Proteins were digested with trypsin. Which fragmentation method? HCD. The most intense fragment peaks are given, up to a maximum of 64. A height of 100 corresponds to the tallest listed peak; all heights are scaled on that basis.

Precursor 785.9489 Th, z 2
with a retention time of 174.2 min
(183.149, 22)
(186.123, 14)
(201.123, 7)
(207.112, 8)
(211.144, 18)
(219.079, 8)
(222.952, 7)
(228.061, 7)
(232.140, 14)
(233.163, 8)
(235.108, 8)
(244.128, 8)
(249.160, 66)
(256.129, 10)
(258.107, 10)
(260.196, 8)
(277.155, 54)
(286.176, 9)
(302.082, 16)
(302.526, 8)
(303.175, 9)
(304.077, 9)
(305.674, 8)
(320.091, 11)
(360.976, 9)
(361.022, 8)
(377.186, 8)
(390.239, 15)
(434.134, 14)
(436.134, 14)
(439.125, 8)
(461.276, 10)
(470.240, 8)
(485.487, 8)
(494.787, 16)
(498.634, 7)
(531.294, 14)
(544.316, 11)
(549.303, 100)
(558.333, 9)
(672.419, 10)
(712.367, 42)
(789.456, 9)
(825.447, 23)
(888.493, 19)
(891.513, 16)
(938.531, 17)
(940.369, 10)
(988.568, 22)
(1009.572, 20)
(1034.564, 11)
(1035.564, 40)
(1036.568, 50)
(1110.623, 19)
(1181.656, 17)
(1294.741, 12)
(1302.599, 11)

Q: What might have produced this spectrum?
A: {"YLLATALLYPGTFK": 0.99}

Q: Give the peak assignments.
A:
244.128	ATA internal
249.160	a2
256.129	PGT internal
277.155	b2
286.176	LAT internal
390.239	b3
461.276	b4
531.294	y5-H2O
544.316	b5-H2O
549.303	y5
712.367	y6
825.447	y7
938.531	y8
1009.572	y9
1110.623	y10
1181.656	y11
1294.741	y12